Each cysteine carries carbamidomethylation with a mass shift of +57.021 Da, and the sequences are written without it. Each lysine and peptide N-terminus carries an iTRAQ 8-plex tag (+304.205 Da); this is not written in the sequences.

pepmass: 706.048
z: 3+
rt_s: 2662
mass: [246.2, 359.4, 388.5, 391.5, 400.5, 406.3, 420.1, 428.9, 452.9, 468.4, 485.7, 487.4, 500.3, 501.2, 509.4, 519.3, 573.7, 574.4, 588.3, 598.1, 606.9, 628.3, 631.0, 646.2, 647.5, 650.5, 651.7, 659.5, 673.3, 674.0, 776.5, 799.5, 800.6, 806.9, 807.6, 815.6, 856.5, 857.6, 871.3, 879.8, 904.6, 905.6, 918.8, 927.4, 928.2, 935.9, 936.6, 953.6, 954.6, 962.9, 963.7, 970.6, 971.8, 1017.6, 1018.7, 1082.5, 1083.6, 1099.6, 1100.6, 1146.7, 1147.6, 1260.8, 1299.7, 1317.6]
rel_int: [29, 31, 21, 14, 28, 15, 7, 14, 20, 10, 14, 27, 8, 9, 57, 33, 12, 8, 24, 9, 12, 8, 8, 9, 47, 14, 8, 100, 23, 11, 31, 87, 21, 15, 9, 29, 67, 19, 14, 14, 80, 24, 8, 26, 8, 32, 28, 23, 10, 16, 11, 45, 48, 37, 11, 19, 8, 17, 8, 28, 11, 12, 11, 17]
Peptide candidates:
- TLQEQLENGPNTQLAR - very high
Mods: only the fixed ones; Elemental formula: C82[13C]7H150N27[15N]O31; Calculated mass: 2115.1227 Da; Share of listed intensity explained: 76%; Cleavages seen: 14 of 15; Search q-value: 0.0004; Precursor neutral mass: 2115.122 Da; Residues whose order the peaks leave open: P10-N11
Marked peaks:
m/z 246.2: y2
m/z 359.4: y3
m/z 400.5: y7++
m/z 406.3: b1
m/z 428.9: y8++
m/z 485.7: y9++
m/z 487.4: y4
m/z 509.4: b6++
m/z 519.3: b2
m/z 588.3: y5
m/z 606.9: y11++
m/z 631.0: b8++
m/z 647.5: b3
m/z 650.5: b9-H2O++
m/z 659.5: b9++
m/z 776.5: b4
m/z 799.5: y7
m/z 800.6: y7 isotope
m/z 815.6: b12++
m/z 856.5: y8
m/z 857.6: y8 isotope
m/z 879.8: b13++
m/z 904.6: b5
m/z 905.6: b5 isotope
m/z 935.9: b14++
m/z 970.6: y9
m/z 971.8: b15++
m/z 1017.6: b6
m/z 1018.7: b6 isotope
m/z 1082.5: y10-NH3
m/z 1083.6: y10-NH3 isotope
m/z 1099.6: y10
m/z 1100.6: y10 isotope
m/z 1146.7: b7
m/z 1147.6: b7 isotope
m/z 1260.8: b8
m/z 1299.7: b9-H2O
m/z 1317.6: b9

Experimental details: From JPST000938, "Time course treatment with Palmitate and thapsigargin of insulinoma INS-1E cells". Sample from Rattus rattus. Conditions of this sample: material: INS-1E insulinoma cells; strain: INS-1E. Enzyme: trypsin. Spectra from LTQ Orbitrap Velos, fragmentation method CID. Fragment m/z values are accurate only to about 0.5.